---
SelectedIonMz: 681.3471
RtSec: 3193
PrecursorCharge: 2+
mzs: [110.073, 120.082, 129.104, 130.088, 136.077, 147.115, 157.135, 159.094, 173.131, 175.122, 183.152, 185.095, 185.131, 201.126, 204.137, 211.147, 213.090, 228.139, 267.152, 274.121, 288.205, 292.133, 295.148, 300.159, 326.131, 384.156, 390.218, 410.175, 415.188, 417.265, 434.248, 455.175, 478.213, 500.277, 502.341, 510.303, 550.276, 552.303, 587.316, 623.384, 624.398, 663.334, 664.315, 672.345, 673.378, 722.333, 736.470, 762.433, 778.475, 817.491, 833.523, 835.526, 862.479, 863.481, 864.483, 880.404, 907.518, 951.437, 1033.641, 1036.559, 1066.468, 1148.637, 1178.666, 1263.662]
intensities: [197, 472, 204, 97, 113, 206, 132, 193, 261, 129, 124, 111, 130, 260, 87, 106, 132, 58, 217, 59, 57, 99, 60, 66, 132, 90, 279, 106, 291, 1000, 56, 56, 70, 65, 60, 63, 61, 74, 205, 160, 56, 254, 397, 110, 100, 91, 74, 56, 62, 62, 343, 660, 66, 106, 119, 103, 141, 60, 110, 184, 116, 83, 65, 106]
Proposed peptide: MGHEELLMVFR
P(correct): 0.99
Modifications: none; Precursor mass error: +12.1 ppm; Bond coverage: 6 of 10; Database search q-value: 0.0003; Protein: HPr kinase/phosphorylase (hprK, A0AB35FYP4); Position in protein: 68-78; Protein's organism: Leuconostoc gelidum; Order not shown by the fragments: M1-G2, M8-F10
Fragment matches:
m/z 120.082: F immonium
m/z 587.316: y(9)^2
m/z 110.073: H immonium
m/z 1036.559: y(8)
m/z 907.518: y(7)
m/z 326.131: b(3)
m/z 175.122: y(1)
m/z 672.345: p-H2O^2
m/z 552.303: y(4)
m/z 778.475: y(6)
m/z 455.175: b(4)

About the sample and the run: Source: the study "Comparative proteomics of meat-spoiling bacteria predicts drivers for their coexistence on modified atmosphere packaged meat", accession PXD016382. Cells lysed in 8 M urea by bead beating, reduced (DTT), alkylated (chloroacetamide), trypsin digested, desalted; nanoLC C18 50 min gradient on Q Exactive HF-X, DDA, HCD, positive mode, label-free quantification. Experimental condition: material: bacterial cells; medium: meat simulation medium; time: exponential growth phase. The proteins had been digested by trypsin. MS2 spectra: HCD, acquired on Q Exactive HF-X.